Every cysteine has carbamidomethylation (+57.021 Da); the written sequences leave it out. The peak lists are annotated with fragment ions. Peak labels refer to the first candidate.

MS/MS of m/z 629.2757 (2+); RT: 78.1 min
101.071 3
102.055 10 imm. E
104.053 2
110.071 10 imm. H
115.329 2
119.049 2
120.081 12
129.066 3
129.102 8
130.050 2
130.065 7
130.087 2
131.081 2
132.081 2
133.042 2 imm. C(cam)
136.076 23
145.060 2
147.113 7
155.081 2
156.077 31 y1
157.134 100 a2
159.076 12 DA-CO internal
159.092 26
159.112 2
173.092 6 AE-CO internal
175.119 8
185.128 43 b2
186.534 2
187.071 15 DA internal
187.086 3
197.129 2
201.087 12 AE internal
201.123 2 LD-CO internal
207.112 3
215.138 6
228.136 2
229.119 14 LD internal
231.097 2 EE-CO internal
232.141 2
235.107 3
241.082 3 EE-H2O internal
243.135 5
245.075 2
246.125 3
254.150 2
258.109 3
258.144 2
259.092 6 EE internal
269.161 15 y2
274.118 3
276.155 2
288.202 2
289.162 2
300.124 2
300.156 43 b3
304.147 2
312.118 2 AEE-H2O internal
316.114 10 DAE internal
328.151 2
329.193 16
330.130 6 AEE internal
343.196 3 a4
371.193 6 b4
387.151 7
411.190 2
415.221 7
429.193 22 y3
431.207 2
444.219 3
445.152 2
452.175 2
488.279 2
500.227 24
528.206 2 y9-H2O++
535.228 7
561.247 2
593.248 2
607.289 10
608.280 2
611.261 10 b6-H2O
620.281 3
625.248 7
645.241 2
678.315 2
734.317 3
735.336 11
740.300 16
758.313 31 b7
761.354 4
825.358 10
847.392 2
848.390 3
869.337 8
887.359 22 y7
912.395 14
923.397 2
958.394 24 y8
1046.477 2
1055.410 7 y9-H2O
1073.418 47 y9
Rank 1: ALDAEEEACLH, secure
Modified residues: only the fixed ones
Mass error: +2.0 ppm
Matched intensity: 59%
Source protein: Mitochondrial import inner membrane translocase subunit Tim10 B (TIMM10B, Q9Y5J6)
Species: Homo sapiens
Measured neutral mass: 1256.537 Da

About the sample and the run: The origin of the sample is Homo sapiens. Conditions of this sample: material: colorectal tissue, microdissected cells (FFPE); clinical group: cancer. The technique used to fragment the peptides was HCD.